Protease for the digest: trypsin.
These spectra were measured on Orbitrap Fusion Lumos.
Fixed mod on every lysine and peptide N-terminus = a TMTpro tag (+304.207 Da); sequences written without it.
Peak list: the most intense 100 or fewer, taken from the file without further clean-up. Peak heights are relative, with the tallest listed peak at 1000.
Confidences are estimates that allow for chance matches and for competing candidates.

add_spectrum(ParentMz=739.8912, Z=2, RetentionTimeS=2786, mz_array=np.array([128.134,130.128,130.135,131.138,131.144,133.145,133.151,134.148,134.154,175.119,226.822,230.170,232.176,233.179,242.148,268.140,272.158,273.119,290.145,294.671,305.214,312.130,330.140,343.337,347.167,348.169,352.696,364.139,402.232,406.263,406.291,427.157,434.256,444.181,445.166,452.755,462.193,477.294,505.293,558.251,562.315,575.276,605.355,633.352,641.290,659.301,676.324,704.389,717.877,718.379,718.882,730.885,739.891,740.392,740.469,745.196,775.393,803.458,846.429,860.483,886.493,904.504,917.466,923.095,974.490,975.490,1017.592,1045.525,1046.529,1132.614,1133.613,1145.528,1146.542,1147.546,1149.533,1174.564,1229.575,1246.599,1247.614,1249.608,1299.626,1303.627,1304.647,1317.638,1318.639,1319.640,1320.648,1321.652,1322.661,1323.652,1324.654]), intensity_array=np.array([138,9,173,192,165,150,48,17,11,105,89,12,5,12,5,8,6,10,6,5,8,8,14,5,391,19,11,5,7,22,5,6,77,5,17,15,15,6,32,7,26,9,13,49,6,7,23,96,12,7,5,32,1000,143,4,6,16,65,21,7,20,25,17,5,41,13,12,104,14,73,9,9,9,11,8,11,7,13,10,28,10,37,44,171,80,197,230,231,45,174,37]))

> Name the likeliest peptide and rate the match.
* EAGAAVTLDGDR (confidence 99%)

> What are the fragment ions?
739.89	p++
347.17	y3
131.14	tag reporter
130.14	tag reporter
131.14	tag reporter
133.15	tag reporter
740.39	p++ 13C
128.13	tag reporter
175.12	y1
1045.53	y11
704.39	b5
434.26	b1
1132.61	b9
803.46	b6
633.35	b4
133.15	tag reporter
974.49	y10
505.29	b2
730.89	p-H2O++
562.32	b3
904.50	b7
676.32	y6
406.26	a1
846.43	y8
886.49	b7-H2O
348.17	y3 13C
917.47	y9
445.17	y4-NH3
134.15	tag reporter
775.39	y7
462.19	y4
330.14	y3-NH3
1046.53	y11 13C
605.36	a4
975.49	y10 13C
1017.59	b8
134.15	tag reporter
273.12	y2-NH3
575.28	y5
130.13	tag reporter
1133.61	b9 13C
305.21	cleaved tag
558.25	y5-NH3
659.30	y6-NH3
290.15	y2
477.29	a2
272.16	int(AVT)
444.18	y4-H2O
242.15	int(AAV)

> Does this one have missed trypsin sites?
There are none.

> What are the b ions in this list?
b1, b2, b3, b4, b5, b6, b7, b8 and b9.

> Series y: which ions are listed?
y1, y2, y3, y4, y5, y6, y7, y8, y9, y10 and y11.